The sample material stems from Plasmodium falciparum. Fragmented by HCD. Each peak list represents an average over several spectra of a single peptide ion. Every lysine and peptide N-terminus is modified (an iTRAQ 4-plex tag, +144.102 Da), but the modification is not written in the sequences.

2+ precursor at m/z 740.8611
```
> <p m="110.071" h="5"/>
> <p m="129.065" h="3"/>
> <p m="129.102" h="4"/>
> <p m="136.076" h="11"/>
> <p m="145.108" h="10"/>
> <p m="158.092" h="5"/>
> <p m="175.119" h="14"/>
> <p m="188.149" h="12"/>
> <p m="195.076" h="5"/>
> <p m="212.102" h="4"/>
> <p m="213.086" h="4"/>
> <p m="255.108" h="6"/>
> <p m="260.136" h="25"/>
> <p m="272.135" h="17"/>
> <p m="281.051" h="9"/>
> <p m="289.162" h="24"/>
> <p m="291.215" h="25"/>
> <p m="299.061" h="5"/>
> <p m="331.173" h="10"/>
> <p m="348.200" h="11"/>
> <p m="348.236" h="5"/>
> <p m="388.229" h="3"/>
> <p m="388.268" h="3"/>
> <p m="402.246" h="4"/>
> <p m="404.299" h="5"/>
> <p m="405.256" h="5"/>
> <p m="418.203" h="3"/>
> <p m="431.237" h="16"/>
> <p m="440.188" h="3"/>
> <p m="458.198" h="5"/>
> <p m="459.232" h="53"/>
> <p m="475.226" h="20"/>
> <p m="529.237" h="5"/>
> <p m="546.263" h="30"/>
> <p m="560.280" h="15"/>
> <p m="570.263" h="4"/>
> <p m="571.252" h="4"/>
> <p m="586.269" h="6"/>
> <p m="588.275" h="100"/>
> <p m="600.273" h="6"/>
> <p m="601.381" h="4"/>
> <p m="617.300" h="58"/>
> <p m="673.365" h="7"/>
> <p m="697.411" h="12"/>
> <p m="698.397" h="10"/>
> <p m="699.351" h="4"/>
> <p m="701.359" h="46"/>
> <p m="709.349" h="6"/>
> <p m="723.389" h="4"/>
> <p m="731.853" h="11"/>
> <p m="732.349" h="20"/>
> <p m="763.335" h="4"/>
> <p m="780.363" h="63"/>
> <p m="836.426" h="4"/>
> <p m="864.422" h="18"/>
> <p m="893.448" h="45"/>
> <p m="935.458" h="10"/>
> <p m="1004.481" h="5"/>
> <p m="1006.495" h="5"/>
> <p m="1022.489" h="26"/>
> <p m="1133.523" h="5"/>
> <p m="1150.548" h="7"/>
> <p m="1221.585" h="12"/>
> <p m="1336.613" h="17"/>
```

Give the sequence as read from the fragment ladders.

With m/z 740.8611 and charge 2+, the precursor has a neutral mass of 1479.708 Da.

y ladder from the C-terminus, baseline water + proton = 19.018:
y1 175.119: +156.101 = R
y2 289.162: +114.043 = N
y3 418.203: +129.041 = E
y4 475.226: +57.023 = G
y5 546.263: +71.037 = A
y6 617.300: +71.037 = A
y7 780.363: +163.063 = Y
y8 893.448: +113.085 = L/I
y9 1022.489: +129.041 = E
y10 1150.548: +128.059 = Q
y11 1221.585: +71.037 = A
Interval from the last y ion to the full peptide (MH+): 259.13 = D with the terminal +144.10

b-ion series, N-terminus onward, starting at 1.007 (a proton):
b1 260.136: +259.129 = D with the terminal +144.10
b2 331.173: +71.037 = A
b3 459.232: +128.059 = Q
b4 588.275: +129.043 = E
b5 701.359: +113.084 = L/I
b6 864.422: +163.063 = Y
b7 935.458: +71.036 = A
b8 1006.495: +71.037 = A

So the match is DAQELYAAGENR, and its mass works out to 1479.708 Da. The steps do not tell L from I, so the letters chosen there are not shown by the ladders.

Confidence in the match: near certain, 99%
Peak assignments:
int. AG: 129.065
immonium Y: 136.076
whole tag: 145.108
y(1)-NH3: 158.092
y(1): 175.119
b(1): 260.136
y(2)-NH3: 272.135
y(2): 289.162
b(2): 331.173
y(3): 418.203
a(3): 431.237
y(4)-NH3: 458.198
b(3): 459.232
y(4): 475.226
y(5)-NH3: 529.237
y(5): 546.263
a(4): 560.280
b(4)-H2O: 570.263
b(4)-NH3: 571.252
b(4): 588.275
y(6)-NH3: 600.273
y(6): 617.300
a(5): 673.365
b(5): 701.359
prec-H2O 2+: 731.853
prec-NH3 2+: 732.349
y(7)-NH3: 763.335
y(7): 780.363
a(6): 836.426
b(6): 864.422
y(8): 893.448
b(7): 935.458
y(9)-H2O: 1004.481
b(8): 1006.495
y(9): 1022.489
y(10)-NH3: 1133.523
y(10): 1150.548
y(11): 1221.585